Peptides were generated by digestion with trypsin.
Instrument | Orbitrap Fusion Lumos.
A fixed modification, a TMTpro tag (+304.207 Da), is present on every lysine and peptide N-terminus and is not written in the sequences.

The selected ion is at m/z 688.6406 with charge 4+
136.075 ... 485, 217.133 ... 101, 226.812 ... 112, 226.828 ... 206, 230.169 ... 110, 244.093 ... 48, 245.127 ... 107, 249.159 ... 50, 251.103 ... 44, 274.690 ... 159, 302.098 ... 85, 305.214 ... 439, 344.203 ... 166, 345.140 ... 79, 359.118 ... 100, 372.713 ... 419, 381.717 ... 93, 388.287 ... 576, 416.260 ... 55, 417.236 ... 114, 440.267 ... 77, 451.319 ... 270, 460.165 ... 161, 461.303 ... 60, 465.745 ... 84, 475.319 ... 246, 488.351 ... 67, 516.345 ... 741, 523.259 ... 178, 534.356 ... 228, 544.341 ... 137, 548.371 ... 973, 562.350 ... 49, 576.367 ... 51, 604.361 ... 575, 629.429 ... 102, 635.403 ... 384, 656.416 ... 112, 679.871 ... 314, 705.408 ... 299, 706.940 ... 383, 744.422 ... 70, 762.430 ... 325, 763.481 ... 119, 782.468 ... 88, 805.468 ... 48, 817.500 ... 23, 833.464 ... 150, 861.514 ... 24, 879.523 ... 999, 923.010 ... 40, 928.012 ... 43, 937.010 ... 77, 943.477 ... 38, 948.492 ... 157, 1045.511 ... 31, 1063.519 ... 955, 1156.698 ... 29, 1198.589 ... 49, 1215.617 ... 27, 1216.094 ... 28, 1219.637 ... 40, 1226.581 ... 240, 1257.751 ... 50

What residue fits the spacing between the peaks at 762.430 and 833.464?
The gap is 71.034, which matches alanine (A), residue mass 71.037.

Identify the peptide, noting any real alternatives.
1) GLETGADDYITKPFSPK [very strong, 99%]

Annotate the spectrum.
451.319 (y1); 548.371 (y2); 274.690 (y2++); 635.403 (y3); 782.468 (y4); 879.523 (y5); 440.267 (y5++); 656.416 (y6++); 706.940 (y7++); 763.481 (y8++); 475.319 (b2); 604.361 (b3); 705.408 (b4); 762.430 (b5); 833.464 (b6); 948.492 (b7); 1063.519 (b8); 1226.581 (b9); 937.010 (b12++); 861.514 (y5-H2O); 744.422 (b5-H2O); 1045.511 (b8-H2O); 928.012 (b12-H2O++); 576.367 (a3); 805.468 (a6); 1198.589 (a9); 217.133 (internal PF-CO); 244.093 (internal GAD); 245.127 (internal PF); 302.098 (internal ADD); 345.140 (internal TGAD); 359.118 (internal GADD); 516.345 (internal TK-H2O); 534.356 (internal TK); 136.075 (imm(Y)); 305.214 (cleaved tag)

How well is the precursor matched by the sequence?
The error is +0.7 ppm relative to the theoretical m/z of 688.6401.

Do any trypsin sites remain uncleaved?
None were missed.

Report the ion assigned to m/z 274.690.
It is y2++ at m/z 274.690: the last 2 residues (PK), charge 2+.